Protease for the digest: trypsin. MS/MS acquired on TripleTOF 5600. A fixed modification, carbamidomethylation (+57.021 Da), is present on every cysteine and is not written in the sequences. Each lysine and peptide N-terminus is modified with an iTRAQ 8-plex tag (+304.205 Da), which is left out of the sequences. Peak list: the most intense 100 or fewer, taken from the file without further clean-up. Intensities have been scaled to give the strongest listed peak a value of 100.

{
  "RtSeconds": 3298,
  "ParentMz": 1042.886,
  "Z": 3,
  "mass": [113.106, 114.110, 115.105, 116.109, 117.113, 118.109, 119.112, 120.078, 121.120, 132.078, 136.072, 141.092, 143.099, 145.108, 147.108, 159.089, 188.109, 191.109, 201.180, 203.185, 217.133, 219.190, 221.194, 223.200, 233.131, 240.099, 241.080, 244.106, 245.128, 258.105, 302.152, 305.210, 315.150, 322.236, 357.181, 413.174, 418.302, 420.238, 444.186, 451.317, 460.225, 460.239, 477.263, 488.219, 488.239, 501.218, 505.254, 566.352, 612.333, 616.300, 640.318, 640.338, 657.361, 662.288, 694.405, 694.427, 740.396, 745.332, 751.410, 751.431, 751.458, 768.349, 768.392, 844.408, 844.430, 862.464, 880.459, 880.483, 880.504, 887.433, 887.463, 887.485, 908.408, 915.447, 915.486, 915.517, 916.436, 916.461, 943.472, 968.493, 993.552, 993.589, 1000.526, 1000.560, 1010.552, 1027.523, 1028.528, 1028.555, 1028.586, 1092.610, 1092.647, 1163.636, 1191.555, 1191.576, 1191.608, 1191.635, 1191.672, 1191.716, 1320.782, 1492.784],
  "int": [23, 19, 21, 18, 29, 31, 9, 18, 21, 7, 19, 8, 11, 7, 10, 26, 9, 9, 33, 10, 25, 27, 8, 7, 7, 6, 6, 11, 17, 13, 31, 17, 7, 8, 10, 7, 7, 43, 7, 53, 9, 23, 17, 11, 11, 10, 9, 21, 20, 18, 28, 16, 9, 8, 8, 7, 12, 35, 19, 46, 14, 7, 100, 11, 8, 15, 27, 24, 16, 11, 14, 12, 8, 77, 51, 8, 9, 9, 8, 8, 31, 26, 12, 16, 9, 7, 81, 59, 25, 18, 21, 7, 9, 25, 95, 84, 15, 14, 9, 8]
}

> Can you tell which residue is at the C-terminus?
Lysine (K).

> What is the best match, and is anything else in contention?
DGYQFLYPFGWQEVVIEGQDK
Probability correct: 0.99
Competing matches: none found

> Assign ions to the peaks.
{"451.32": "y1", "566.35": "y2", "694.41": "y3", "751.43": "y4", "880.46": "y5", "993.55": "y6", "1092.61": "y7", "1191.67": "y8", "968.49": "y14^2+", "420.24": "b1", "477.26": "b2", "640.32": "b3", "768.39": "b4", "915.45": "b5", "1028.53": "b6", "1191.61": "b7", "862.46": "y5-18", "612.33": "a3", "444.19": "int. WQE", "745.33": "int. PFGWQE", "136.07": "Y immonium", "159.09": "W immonium", "305.21": "cleaved tag", "113.11": "reporter", "114.11": "reporter", "115.11": "reporter", "116.11": "reporter", "117.11": "reporter", "118.11": "reporter", "119.11": "reporter", "121.12": "reporter"}